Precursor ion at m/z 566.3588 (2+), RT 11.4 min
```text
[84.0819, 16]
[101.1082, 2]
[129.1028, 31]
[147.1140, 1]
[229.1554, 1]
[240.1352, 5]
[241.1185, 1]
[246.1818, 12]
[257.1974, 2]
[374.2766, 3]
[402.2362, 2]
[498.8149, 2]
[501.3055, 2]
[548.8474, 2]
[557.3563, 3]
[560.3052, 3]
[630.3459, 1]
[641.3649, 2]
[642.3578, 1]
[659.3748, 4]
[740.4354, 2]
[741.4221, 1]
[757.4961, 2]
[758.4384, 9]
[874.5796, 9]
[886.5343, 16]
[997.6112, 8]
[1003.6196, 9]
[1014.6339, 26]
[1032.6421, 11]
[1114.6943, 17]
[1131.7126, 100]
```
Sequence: KESSKVVKKV (prob. 99%)
Formula: C50H94N14O15 | Calculated monoisotopic mass: 1130.7023 Da | Precursor mass error: +0.7 ppm | Intensity explained: 77% | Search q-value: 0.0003 | Source protein: Pre-rRNA-processing protein TSR1 homolog (TSR1, Q2NL82) | Order not shown by the fragments: S3-K5
Assigned peaks: 1131.7126 (parent+), 1014.6339 (b9+), 84.0819 (imm K-NH3), 886.5343 (b8+), 246.1818 (y2+), 758.4384 (b7+), 874.5796 (y8+), 1003.6196 (y9+), 997.6112 (b9-NH3+), 240.1352 (b2-H2O+), 659.3748 (b6+), 560.3052 (b5+), 374.2766 (y3+), 557.3563 (parent-H2O++), 641.3649 (b6-H2O+), 498.8149 (b9-H2O++), 101.1082 (a1+), 740.4354 (b7-H2O+), 402.2362 (int(SSKV)), 229.1554 (y2-NH3+), 741.4221 (b7-NH3+), 241.1185 (b2-NH3+)

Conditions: The material is from Homo sapiens. Sample details: extract: MHC class I immunoprecipitated peptides. Which protease was used? None; the peptides were measured undigested. Mass spectrometer: orbitrap.